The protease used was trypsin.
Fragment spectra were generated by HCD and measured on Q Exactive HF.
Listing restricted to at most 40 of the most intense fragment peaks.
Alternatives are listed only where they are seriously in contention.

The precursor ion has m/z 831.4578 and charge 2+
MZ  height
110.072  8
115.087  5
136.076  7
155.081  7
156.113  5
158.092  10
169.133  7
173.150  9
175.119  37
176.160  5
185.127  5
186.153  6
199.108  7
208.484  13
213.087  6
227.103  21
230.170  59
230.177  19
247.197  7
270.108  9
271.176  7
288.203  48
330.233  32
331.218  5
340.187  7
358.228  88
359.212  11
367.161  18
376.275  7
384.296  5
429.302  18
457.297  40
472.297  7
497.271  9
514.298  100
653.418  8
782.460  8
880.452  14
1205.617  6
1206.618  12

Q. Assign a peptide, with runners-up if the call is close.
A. {"(+229.16)-QVPVEPGPDPELR": "99%"}

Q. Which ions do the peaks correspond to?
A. 514.298 -> y4, 358.228 -> b1, 230.170 -> tag ion, 288.203 -> y2, 457.297 -> b2, 175.119 -> y1, 330.233 -> a1, 227.103 -> EP internal, 367.161 -> PGPD internal, 429.302 -> a2, 880.452 -> y8, 158.092 -> y1-NH3, 497.271 -> y4-NH3, 270.108 -> GPD internal, 782.460 -> b5, 653.418 -> b4, 271.176 -> y2-NH3, 155.081 -> PG internal, 199.108 -> EP-CO internal, 340.187 -> PEL internal, 1205.617 -> y11, 213.087 -> PD internal